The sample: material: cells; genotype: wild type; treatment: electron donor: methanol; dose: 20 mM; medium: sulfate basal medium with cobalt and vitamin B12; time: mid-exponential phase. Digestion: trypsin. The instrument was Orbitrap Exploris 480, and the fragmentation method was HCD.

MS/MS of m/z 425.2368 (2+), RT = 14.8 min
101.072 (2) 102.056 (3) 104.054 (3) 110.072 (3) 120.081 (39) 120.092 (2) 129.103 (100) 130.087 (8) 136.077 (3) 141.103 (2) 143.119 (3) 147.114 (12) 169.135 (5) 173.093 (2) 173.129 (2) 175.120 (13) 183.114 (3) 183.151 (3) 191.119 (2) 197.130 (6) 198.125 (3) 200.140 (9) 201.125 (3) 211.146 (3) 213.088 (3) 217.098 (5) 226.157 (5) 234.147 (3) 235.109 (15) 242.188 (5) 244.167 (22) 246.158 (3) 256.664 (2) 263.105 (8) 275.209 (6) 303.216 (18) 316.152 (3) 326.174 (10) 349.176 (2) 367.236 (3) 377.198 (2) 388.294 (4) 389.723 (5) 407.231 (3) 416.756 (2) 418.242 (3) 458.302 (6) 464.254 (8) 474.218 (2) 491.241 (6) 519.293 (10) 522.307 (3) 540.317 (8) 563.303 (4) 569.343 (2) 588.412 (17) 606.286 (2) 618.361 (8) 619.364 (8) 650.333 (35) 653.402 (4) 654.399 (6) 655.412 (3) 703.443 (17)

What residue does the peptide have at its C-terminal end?
K = lysine.

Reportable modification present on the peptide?
No, there is none to report.

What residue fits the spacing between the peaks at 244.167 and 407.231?
Gap of 163.064 observed, consistent with residue mass 163.063 for tyrosine (Y).

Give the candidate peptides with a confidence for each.
* AKWGYPK [confident]

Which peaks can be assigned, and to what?
y1-H2O 129.103; y5 650.333; y2 244.167; y1 147.114; b2 200.140; y4 464.254; y1-NH3 130.087; y2-H2O 226.157; y3 407.231; b2-NH3 183.114; imm(Y) 136.077

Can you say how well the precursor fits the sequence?
Computed m/z 425.2345, giving +5.4 ppm error.

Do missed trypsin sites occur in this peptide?
No cut occurred after K2, so the count is 1.

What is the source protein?
Transcriptional regulator (C3Y92_05515, A0A4P6HZB3, Solidesulfovibrio carbinolicus), residues 99 to 105.